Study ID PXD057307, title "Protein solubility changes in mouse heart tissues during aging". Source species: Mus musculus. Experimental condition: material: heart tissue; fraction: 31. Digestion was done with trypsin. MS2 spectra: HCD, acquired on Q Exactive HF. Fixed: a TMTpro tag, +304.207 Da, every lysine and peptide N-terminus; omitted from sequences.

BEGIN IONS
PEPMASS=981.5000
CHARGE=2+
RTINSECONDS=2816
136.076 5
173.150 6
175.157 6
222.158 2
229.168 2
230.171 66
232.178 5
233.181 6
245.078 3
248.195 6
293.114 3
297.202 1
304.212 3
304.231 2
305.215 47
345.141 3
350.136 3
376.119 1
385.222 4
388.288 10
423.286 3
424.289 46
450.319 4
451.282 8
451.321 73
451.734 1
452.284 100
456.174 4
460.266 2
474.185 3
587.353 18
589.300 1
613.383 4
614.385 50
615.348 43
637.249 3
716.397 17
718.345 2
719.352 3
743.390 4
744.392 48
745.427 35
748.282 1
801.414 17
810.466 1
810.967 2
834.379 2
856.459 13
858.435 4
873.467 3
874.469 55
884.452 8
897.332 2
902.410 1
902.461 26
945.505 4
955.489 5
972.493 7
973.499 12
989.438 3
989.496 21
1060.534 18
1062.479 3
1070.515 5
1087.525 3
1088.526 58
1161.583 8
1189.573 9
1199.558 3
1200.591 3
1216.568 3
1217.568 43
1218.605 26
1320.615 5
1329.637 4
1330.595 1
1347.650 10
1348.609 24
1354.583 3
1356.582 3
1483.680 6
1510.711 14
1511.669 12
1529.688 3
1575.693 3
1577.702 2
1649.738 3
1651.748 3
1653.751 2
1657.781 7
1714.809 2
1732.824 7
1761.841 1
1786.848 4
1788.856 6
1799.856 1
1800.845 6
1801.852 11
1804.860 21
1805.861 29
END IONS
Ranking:
1) FYEGTADEMYK - firm
Molecular formula: C77[13C]14H134N14[15N]4O27S; Calculated monoisotopic mass: 1960.9738 Da; Mass error: +6.0 ppm; Bonds covered: 10 of 10; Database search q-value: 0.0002; Taxon: Mus musculus; Order taken from the database: none
Peak assignments: 136.076 Y immonium, 245.078 int(DE), 293.114 int(YE), 305.215 whole tag, 345.141 int(GTAD), 350.136 int(YEG), 376.119 int(DEM), 424.289 a1, 451.321 y1, 452.284 b1, 587.353 a2, 614.385 y2, 615.348 b2, 716.397 a3, 744.392 b3, 745.427 y3, 801.414 b4, 856.459 y4-H2O, 874.469 y4, 884.452 b5-H2O, 902.461 b5, 945.505 a6, 955.489 b6-H2O, 972.493 precursor-H2O^2, 973.499 b6, 989.496 y5, 1060.534 y6, 1070.515 b7-H2O, 1088.526 b7, 1161.583 y7, 1189.573 a8, 1199.558 b8-H2O, 1200.591 y8-H2O, 1217.568 b8, 1218.605 y8, 1320.615 a9, 1329.637 y9-H2O, 1330.595 b9-H2O, 1347.650 y9, 1348.609 b9, 1483.680 a10, 1510.711 y10, 1511.669 b10